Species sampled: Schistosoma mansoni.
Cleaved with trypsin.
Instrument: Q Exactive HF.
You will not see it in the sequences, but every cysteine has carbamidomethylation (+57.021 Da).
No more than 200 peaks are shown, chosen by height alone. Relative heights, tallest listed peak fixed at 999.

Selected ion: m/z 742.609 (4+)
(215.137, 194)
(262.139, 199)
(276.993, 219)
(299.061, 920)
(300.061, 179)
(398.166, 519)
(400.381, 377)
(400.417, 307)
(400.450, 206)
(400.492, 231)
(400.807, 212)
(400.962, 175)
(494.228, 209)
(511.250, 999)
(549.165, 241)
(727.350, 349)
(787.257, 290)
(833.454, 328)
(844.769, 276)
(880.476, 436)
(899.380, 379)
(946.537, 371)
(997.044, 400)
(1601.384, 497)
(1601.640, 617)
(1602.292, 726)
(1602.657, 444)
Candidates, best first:
1) DPANIPWDKDGAEYVVESTGVFTTIDK (weak, 60%)
Precursor neutral mass: 2966.407 Da
Explained peaks: y2+ 262.139, y8+ 880.476, b4+ 398.166, b5+ 511.250, b5-NH3+ 494.228